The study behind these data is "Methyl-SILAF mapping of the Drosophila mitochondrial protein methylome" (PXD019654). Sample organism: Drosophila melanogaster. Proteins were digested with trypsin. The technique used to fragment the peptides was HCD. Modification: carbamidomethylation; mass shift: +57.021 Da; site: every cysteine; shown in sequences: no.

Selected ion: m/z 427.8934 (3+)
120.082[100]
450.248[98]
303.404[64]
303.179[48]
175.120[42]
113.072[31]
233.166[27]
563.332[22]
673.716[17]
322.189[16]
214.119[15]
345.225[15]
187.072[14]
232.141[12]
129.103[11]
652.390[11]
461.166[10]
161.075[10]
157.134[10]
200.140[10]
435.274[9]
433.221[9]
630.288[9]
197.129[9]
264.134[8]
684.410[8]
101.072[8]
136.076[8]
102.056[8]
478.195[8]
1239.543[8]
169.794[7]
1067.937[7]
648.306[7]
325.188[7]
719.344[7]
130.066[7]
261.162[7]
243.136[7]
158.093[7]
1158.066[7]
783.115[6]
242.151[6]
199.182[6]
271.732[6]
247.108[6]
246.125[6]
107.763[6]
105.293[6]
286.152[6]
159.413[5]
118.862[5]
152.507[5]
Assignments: 175.120: y1 +R, 303.179: y3 +GA, 450.248: y4 +F, 563.332: y5 +L, 478.195: b4, 648.306: b6 +IG, 719.344: b7 +A, 158.093: y1-NH3, 286.152: y3-NH3, 433.221: y4-NH3, 461.166: b4-NH3, 630.288: b6-H2O, 101.072: a1, 264.134: a2, 187.072: internal-GE, 233.166: internal-LF-CO, 242.151: internal-IGA, 243.136: internal-EI, 261.162: internal-LF, 102.056: immonium E, 120.082: immonium F, 136.076: immonium Y
Call: QYGEIGALFGAR
Assignment confidence: 0.99
Alternative assignments: none found
Formula: C58H88N16O17 | Calculated monoisotopic mass: 1280.6513 Da | Precursor error: +5.5 ppm | Matched intensity: 57% | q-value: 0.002 | Protein match: Rhythmically expressed gene 2 protein (Reg-2, Q94915) | Protein's organism: Drosophila melanogaster | Precursor neutral mass: 1280.658 Da | Order not fixed by the main ion series: Q1-E4, I5-G6, G10-A11